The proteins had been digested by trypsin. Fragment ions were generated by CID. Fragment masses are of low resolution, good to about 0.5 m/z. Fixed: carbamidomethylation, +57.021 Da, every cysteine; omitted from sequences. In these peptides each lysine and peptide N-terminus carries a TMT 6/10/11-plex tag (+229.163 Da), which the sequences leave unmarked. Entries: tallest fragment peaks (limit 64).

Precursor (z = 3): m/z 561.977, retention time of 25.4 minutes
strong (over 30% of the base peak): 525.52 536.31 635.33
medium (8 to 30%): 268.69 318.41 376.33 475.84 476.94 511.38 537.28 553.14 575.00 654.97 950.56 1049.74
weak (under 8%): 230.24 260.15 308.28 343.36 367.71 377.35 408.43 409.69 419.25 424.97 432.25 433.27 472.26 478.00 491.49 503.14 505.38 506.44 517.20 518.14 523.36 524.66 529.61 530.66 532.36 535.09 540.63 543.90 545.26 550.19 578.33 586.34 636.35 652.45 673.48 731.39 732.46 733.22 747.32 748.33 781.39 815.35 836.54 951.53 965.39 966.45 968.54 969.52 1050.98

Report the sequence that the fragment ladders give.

The precursor has m/z 561.977 and charge 3+, which gives a neutral mass of 1682.909 Da.

The y series is read from the C-terminus and starts from water plus a proton (19.018):
y1 376.33: +357.31 = K(+229.16)
y2 536.31: +159.98 = C(+57.02)
y3 635.33: +99.02 = V
Subtracting the last y ion from MH+: 1048.59 = unidentified residues

b ladder from the N-terminus, baseline proton = 1.007:
b? 586.34: +585.33 = unidentified residues
b? 673.48: +87.14 = S
b? 836.54: +163.06 = Y
b? 950.56: +114.02 = N
b? 1049.74: +99.18 = V
Remaining mass between the last b ion and MH+ - H2O: 616.17 = unidentified residues

Reading, N- to C-terminus: {585.33}SYNVVCK (unresolved stretches are given as masses).

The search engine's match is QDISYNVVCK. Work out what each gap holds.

(+229.16)-QDI weighs 585.333, for the gap of 585.33.
Calculated mass 1682.907 Da; observed 1682.909 Da.

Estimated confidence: very high
Fragment matches: y2++ (268.69) | y3++ (318.41) | y1 (376.33) | y1 iso1 (377.35) | y5++ (424.97) | b6++ (475.84) | b7++ (525.52) | y2 (536.31) | y2 iso1 (537.28) | b8++ (575.00) | b3 (586.34) | y3 (635.33) | y3 iso1 (636.35) | b9++ or y9-H2O++ (654.97) | b4 (673.48) | b5 (836.54) | b6 (950.56) | b6 iso1 (951.53) | b7 (1049.74)